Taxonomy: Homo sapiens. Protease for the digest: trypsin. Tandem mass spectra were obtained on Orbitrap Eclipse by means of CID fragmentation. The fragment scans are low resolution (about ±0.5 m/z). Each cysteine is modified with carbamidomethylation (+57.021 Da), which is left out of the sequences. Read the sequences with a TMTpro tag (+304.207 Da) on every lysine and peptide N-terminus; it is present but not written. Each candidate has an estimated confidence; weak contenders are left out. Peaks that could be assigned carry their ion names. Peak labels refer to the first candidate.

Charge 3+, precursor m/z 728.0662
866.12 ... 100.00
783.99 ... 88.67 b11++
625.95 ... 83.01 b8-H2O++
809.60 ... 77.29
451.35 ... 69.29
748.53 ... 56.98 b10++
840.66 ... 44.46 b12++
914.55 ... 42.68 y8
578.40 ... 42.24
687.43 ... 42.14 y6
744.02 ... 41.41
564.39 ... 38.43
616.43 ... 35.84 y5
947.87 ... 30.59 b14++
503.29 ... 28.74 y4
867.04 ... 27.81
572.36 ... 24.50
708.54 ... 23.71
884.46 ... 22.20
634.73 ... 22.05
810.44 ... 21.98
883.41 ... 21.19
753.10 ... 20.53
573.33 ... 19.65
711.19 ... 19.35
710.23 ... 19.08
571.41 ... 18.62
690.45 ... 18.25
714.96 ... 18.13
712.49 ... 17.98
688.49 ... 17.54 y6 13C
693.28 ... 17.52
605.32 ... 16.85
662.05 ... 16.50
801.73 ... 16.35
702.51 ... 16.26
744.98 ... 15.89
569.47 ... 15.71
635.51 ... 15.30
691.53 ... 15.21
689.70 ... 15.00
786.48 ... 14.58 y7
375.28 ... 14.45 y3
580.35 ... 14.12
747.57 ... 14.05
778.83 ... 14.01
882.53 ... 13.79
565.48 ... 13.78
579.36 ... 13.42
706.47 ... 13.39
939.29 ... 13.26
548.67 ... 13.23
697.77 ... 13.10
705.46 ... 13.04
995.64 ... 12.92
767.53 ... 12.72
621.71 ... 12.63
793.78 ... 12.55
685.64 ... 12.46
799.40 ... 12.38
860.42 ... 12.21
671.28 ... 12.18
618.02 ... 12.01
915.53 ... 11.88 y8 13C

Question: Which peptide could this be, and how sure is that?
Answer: {"ENYTQNTIQVAIQSLR": "99%"}

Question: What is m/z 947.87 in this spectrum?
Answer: The peak at m/z 947.87 is assigned to b14++, which represents the first 14 residues (ENYTQNTIQVAIQS), charge 2+.